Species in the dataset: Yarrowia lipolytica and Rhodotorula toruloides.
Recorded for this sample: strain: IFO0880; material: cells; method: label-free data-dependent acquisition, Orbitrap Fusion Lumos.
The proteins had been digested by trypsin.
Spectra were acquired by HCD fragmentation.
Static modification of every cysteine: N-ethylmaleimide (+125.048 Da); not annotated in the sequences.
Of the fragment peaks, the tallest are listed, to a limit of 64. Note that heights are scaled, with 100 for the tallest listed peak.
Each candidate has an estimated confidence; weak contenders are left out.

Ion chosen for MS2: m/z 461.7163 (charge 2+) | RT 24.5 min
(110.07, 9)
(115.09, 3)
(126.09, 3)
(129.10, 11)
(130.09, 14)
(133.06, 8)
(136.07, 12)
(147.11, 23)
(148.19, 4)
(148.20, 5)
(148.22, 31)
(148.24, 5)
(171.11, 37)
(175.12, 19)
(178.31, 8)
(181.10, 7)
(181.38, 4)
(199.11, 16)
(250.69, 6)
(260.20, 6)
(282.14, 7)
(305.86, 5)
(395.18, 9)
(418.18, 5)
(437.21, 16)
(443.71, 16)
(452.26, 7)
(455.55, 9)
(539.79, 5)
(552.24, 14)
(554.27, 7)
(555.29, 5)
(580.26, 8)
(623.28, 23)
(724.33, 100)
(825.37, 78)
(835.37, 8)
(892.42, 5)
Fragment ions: 724.33: y6, 825.37: y7, 171.11: a2, 623.28: y5, 175.12: y1, 437.21: y3, 199.11: b2, 552.24: y4, 181.10: b2-H2O, 282.14: b3-H2O
Matches:
- PTTADFDR (prob. 99%)
Modified residues: none
Molecular formula: C39H59N11O15
Monoisotopic mass: 921.4192 Da
Precursor mass error: -1.3 ppm
Share of listed intensity explained: 57%
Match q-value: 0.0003
Protein: Dihydroorotate dehydrogenase (quinone), mitochondrial (FGENESH: predicted gene_1.395, A0A0K3C4I5)